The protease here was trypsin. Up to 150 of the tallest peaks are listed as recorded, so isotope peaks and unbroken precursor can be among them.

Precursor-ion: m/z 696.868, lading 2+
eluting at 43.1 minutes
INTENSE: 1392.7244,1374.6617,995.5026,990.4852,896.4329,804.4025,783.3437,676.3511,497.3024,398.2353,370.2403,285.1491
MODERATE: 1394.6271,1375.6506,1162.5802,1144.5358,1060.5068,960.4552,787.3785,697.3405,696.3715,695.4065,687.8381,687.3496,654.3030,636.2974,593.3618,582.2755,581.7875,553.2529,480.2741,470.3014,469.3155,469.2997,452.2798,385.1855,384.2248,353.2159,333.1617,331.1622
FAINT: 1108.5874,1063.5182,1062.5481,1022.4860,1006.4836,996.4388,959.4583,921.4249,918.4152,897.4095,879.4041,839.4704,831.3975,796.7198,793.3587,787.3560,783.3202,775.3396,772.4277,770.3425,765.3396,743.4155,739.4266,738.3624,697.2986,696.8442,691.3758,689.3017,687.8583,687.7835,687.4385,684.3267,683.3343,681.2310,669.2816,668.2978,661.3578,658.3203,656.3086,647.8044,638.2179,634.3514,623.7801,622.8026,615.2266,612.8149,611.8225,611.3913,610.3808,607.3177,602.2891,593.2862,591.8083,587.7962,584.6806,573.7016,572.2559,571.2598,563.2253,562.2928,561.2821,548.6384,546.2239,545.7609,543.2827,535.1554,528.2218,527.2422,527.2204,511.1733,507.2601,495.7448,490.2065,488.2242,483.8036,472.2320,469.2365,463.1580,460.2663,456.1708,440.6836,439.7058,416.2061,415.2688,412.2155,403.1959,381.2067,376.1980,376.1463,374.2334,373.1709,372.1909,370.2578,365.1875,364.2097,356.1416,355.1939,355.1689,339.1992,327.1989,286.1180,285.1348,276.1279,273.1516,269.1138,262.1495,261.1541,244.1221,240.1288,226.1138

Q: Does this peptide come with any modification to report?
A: None to report.

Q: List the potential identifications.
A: {"LGNLVIETYENK": "firm, 99%"}

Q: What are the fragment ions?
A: 244.1221 is y2-NH3; 261.1541 is y2; 285.1491 is b3; 327.1989 is int. NLV; 370.2403 is a4; 372.1909 is y3-H2O; 373.1709 is y3-NH3; 381.2067 is b4-NH3; 398.2353 is b4; 439.7058 is y7-H2O²⁺; 480.2741 is b5-NH3; 497.3024 is b5; 553.2529 is y4; 593.3618 is b6-NH3; 610.3808 is b6; 611.8225 is y10²⁺; 636.2974 is y5-H2O; 654.3030 is y5; 739.4266 is b7; 765.3396 is y6-H2O; 783.3437 is y6; 879.4041 is y7-NH3; 896.4329 is y7; 995.5026 is y8; 1108.5874 is y9; 1392.7244 is prec